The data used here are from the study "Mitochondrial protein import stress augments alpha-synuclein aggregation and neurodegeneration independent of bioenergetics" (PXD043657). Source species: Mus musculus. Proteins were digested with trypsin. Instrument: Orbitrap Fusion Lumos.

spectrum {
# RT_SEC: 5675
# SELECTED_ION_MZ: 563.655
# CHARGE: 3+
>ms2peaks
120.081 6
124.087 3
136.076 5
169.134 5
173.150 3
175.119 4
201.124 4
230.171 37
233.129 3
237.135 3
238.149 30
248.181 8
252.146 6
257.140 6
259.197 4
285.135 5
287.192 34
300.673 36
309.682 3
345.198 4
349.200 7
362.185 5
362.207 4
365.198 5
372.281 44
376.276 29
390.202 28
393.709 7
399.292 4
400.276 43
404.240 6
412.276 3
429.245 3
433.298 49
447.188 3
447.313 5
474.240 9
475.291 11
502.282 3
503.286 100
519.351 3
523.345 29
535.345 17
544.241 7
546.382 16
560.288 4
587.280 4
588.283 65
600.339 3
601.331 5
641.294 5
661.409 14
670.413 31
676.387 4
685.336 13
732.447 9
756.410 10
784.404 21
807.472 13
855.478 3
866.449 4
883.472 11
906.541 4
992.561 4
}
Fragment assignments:
m/z 376.276: y1
m/z 433.298: y2
m/z 546.382: y3
m/z 661.409: y4
m/z 732.447: y5
m/z 992.561: y7
m/z 390.202: b1
m/z 503.286: b2
m/z 600.339: b3
m/z 362.207: a1
m/z 475.291: a2
m/z 447.188: int(PYAD)
m/z 544.241: int(PPYAD)
m/z 641.294: int(PPPYAD)
m/z 136.076: imm Y
m/z 230.171: cleaved tag
Possible peptides:
* [TMT6plex]-C[Carbamidomethyl]IPPPYADLGK[TMT6plex], 99%
Formula: C72[13C]8H127N15[15N]2O20S; Calculated monoisotopic mass: 1687.9373 Da; Matched intensity: 37%; Cleavages seen: 9 of 10; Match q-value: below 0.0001; Source protein: Non-selective voltage-gated ion channel VDAC2 (Vdac2, Q60930); Organism: Mus musculus; Order taken from the database: P5-Y6